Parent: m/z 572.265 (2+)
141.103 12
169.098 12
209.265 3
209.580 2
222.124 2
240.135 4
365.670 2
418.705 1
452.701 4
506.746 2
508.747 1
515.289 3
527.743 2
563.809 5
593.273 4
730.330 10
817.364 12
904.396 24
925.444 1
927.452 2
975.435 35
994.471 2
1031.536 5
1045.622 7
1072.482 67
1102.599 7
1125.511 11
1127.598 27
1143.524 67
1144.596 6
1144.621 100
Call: APASSHERASM - almost certain, 99%
Modifications: none
Molecular formula: C45H74N16O17S
Calculated monoisotopic mass: 1142.5139 Da
Bonds covered: 8 of 10
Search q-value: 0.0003
Protein: PALM2-AKAP2 fusion protein (PALM2AKAP2, Q9Y2D5)
Observed mass: 1142.515 Da
Residues whose order the peaks leave open: E7-R8, A9-S10
Fragment assignments: [(593.273, "y5"), (730.330, "y6"), (365.670, "y6²⁺"), (817.364, "y7"), (904.396, "y8"), (452.701, "y8²⁺"), (975.435, "y9"), (1072.482, "y10"), (169.098, "b2"), (240.135, "b3"), (418.705, "b8²⁺"), (994.471, "b10"), (527.743, "y10-H2O²⁺"), (222.124, "b3-H2O"), (141.103, "a2"), (1143.524, "precursor")]

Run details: Sample species: Homo sapiens. Recorded for this sample: material: lung tumor tissue; clinical group: non-small cell lung carcinoma; extract: MHC class I immunoprecipitation (W6/32), eluted peptides. Note that the peptides were measured with no protease digestion. Analysis was carried out on orbitrap.